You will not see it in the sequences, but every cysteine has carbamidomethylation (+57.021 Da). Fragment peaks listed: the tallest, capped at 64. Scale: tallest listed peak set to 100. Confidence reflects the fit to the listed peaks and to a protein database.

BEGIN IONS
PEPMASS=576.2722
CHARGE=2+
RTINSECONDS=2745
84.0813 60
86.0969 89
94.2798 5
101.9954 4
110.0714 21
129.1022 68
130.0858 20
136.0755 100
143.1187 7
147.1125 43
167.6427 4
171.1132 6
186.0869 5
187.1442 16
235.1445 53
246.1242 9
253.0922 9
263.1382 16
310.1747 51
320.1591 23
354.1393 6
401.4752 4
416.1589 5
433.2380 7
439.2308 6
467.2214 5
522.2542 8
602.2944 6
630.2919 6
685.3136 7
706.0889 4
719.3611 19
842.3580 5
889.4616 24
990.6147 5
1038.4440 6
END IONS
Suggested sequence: ITDHYPDYK [weak, 50%]; LTDHYPDYK [weak, 50%]
Fragment matches, assuming the first: 84.0813 imm. K-NH3, 86.0969 imm. L/I, 110.0714 imm. H, 129.1022 y(1)-H2O, 130.0858 y(1)-NH3, 136.0755 imm. Y, 147.1125 y(1), 187.1442 a(2), 253.0922 internal DH, 310.1747 y(2), 354.1393 internal TDH, 439.2308 a(4), 467.2214 b(4), 522.2542 y(4), 630.2919 b(5), 685.3136 y(5), 842.3580 b(7), 1038.4440 y(8)

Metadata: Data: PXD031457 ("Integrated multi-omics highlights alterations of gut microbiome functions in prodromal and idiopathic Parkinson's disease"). Conditions of this sample: organism: human gut metagenome; material: feces; clinical group: idiopathic REM sleep behaviour disorder. Proteolytic enzyme: trypsin. Instrument for these spectra: Q Exactive HF.